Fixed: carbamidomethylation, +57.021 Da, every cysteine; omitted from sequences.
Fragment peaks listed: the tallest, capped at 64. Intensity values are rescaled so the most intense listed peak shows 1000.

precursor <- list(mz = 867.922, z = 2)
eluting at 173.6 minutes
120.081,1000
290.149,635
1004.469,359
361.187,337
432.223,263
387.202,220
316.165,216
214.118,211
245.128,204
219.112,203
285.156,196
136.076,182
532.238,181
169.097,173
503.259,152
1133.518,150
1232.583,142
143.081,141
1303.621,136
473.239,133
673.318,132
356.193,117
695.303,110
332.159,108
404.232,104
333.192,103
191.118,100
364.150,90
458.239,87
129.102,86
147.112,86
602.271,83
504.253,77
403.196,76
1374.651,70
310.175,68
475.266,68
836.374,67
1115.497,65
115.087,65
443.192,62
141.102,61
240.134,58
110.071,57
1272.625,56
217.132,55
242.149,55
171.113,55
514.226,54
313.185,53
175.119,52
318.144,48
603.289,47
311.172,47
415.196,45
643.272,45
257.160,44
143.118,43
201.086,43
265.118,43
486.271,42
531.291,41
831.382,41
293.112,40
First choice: AAFAAAVEPAYAEYYK [secure, 99%]
Mods: none
Monoisotopic mass: 1733.8301 Da
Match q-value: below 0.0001
Protein: ABC transporter, substrate-binding protein, family 7 (L490_3275, A0ABR4RHP1)
Residues: 198-213
Measured neutral mass: 1733.829 Da
Order taken from the database: P9-A10, A12-E13
What each peak is:
120.081,1000 [imm(F)]
290.149,635 [b3+]
1004.469,359 [y8+]
361.187,337 [b4+]
432.223,263 [b5+]
387.202,220 [unassigned]
316.165,216 [unassigned]
214.118,211 [internal AAA]
245.128,204 [unassigned]
219.112,203 [internal AF]
285.156,196 [unassigned]
136.076,182 [imm(Y)]
532.238,181 [internal PAYAE]
169.097,173 [internal PA]
503.259,152 [b6+]
1133.518,150 [y9+]
1232.583,142 [y10+]
143.081,141 [b2+]
1303.621,136 [y11+]
473.239,133 [y3+]
673.318,132 [y5+]
356.193,117 [unassigned]
695.303,110 [internal PAYAEY]
332.159,108 [internal PAY]
404.232,104 [unassigned]
333.192,103 [a4+]
191.118,100 [internal AF-CO]
364.150,90 [internal YAE]
458.239,87 [unassigned]
129.102,86 [y1-H2O+]
147.112,86 [y1+]
602.271,83 [unassigned]
504.253,77 [unassigned]
403.196,76 [internal PAYA]
1374.651,70 [y12+]
310.175,68 [y2+]
475.266,68 [a6+]
836.374,67 [y6+]
1115.497,65 [y9-H2O+]
115.087,65 [a2+]
443.192,62 [unassigned]
141.102,61 [internal PA-CO]
240.134,58 [unassigned]
110.071,57 [unassigned]
1272.625,56 [unassigned]
217.132,55 [unassigned]
242.149,55 [internal AAV]
171.113,55 [internal AV]
514.226,54 [unassigned]
313.185,53 [internal AAAV]
175.119,52 [unassigned]
318.144,48 [unassigned]
603.289,47 [unassigned]
311.172,47 [unassigned]
415.196,45 [unassigned]
643.272,45 [unassigned]
257.160,44 [unassigned]
143.118,43 [internal AV-CO]
201.086,43 [internal AE]
265.118,43 [internal EY-CO]
486.271,42 [unassigned]
531.291,41 [unassigned]
831.382,41 [unassigned]
293.112,40 [internal EY]

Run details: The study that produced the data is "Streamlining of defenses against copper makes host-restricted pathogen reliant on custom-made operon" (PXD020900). The biological material was derived from Bordetella bronchiseptica. Sample conditions: material: cells; medium: Stainer-Scholte medium. Proteins were digested with trypsin. The instrument used was Q Exactive.